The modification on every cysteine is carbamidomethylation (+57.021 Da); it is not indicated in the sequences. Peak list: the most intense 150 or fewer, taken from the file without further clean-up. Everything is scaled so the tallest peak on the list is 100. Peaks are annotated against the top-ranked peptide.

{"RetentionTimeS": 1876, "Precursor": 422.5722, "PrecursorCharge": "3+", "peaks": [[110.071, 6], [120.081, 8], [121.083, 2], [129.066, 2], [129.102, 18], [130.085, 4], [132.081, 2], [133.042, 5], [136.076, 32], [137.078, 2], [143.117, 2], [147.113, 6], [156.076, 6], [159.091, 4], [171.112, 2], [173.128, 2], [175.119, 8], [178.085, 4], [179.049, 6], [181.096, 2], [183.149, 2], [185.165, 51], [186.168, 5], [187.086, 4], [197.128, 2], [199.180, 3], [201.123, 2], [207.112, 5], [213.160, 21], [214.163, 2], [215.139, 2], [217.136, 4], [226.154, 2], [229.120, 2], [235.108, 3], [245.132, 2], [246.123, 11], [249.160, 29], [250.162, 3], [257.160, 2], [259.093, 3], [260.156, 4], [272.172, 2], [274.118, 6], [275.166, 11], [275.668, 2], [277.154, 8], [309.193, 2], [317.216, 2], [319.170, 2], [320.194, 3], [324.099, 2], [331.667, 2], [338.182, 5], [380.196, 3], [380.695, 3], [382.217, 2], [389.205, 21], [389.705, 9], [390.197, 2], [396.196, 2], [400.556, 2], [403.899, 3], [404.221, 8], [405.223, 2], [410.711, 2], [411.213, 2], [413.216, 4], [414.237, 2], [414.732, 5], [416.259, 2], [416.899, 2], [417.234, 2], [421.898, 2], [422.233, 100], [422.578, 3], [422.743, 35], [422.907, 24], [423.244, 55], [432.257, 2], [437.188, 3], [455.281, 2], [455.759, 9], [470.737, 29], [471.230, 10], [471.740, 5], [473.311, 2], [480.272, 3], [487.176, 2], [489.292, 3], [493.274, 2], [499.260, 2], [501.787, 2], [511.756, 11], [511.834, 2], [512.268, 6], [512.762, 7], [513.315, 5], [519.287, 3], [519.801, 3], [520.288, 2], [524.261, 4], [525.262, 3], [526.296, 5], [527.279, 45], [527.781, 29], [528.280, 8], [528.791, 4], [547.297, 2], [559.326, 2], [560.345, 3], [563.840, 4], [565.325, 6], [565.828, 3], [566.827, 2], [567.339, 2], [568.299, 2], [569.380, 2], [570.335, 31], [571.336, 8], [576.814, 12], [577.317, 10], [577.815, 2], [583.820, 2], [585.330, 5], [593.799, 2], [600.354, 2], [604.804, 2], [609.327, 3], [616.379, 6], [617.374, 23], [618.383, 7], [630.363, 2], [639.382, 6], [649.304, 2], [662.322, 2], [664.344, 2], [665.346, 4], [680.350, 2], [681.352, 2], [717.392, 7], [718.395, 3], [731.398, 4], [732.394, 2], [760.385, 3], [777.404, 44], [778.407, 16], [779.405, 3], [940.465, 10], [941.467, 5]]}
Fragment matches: [(147.113, "y1"), (317.216, "y3"), (560.345, "y5"), (617.374, "y6"), (309.193, "y6(2+)"), (777.404, "y7"), (389.205, "y7(2+)"), (940.465, "y8"), (470.737, "y8(2+)"), (527.279, "y9(2+)"), (576.814, "y10(2+)"), (213.160, "b2"), (129.102, "y1-18"), (130.085, "y1-17"), (760.385, "y7-17"), (380.196, "y7-18(2+)"), (568.299, "y10-17(2+)"), (185.165, "a2"), (416.899, "p-17(3+)"), (143.117, "internal-LG-28"), (171.112, "internal-LG"), (249.160, "internal-LY-28"), (277.154, "internal-LY"), (324.099, "internal-YC"), (437.188, "internal-LYC"), (133.042, "Imm-C(cam)"), (136.076, "Imm-Y"), (137.078, "Imm-Y+i"), (186.168, "a2+i"), (214.163, "b2+i"), (250.162, "internal-LY-28+i"), (380.695, "y7-18(2+)+i"), (389.705, "y7(2+)+i"), (417.234, "p-17(3+)+i"), (527.781, "y9(2+)+i"), (528.280, "y9(2+)+2i"), (577.317, "y10(2+)+i"), (577.815, "y10(2+)+2i"), (618.383, "y6+i"), (778.407, "y7+i"), (779.405, "y7+2i"), (941.467, "y8+i")]
Sequence: LVLYCGSRLGK (confidence 0.99)
Modified residues: only the fixed ones
Theoretical neutral mass: 1264.6962 Da
Intensity explained: 44%
Cleavages seen: 8 of 10
Precursor neutral mass: 1264.695 Da
Order not shown by the fragments: S7-R8, L9-G10

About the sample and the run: Sample details: run type: standard. Tandem mass spectra were obtained by HCD. The peptides are synthetic standards.